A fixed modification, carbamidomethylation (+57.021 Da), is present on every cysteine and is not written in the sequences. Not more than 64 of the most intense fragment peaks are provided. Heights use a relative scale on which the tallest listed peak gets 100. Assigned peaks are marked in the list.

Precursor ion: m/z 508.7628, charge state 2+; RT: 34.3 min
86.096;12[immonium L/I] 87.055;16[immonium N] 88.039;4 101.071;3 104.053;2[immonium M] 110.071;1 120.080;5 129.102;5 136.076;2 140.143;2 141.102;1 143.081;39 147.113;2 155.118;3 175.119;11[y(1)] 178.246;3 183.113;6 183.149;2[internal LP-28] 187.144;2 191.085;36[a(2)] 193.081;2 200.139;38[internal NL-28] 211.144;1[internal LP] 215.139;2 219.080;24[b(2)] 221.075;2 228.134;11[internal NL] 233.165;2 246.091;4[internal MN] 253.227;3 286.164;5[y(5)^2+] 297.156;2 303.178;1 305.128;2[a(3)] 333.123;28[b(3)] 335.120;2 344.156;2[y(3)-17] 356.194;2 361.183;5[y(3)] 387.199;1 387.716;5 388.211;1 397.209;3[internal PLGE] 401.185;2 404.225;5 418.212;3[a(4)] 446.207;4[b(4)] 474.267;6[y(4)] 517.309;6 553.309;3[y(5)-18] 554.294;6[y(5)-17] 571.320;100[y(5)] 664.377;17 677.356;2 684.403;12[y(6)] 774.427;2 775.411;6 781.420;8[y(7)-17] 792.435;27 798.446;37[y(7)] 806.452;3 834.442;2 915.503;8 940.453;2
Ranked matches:
1. SMNLPLGER (prob. 99%)

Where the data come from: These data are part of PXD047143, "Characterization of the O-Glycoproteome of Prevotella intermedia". Species of origin: Prevotella intermedia ATCC 25611 = DSM 20706. The digesting enzyme was trypsin. Mass spectrometer used: Orbitrap Fusion Lumos.